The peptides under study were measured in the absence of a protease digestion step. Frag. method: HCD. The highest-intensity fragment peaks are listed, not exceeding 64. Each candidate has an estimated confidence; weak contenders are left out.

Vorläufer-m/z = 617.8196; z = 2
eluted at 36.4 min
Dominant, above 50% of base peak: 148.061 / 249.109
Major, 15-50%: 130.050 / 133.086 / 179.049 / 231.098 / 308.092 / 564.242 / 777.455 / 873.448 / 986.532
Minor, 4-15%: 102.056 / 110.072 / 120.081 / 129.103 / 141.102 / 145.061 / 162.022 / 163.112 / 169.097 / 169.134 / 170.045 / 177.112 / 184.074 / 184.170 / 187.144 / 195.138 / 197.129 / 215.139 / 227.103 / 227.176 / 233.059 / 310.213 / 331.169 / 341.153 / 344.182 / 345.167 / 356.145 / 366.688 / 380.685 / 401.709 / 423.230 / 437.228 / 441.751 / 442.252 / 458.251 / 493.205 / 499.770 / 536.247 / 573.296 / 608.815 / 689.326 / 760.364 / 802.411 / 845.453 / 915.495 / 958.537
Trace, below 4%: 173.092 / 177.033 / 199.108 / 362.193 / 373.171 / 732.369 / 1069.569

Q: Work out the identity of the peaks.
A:
148.061  y1
249.109  y2
362.193  y3
169.097  b2
564.242  b5
760.364  b7
380.685  b7++
873.448  b8
437.228  b8++
986.532  b9
130.050  y1-H2O
231.098  y2-H2O
344.182  y3-H2O
573.296  y10-H2O++
1069.569  b10-H2O
141.102  a2
536.247  a5
732.369  a7
845.453  a8
958.537  a9
608.815  precursor-H2O++
169.134  internal-PV-CO
187.144  internal-LT-CO
197.129  internal-PV
199.108  internal-PE-CO
215.139  internal-LT
227.103  internal-PE
227.176  internal-LL
310.213  internal-PVL
356.145  internal-PEE
493.205  internal-PEEH
689.326  internal-PEEHPV
102.056  immonium E
110.072  immonium H

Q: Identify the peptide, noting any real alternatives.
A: APEEHPVLLTE
Confidence in the match: 95%
Lower-ranked matches: none found

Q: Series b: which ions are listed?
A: b2, b5, b7, b8 and b9.

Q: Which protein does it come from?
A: Actin, cytoplasmic 2 (Actg1, P63260), residues 97 to 107; it is shared, with other genes numbering 1.

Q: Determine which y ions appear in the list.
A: y1, y2 and y3.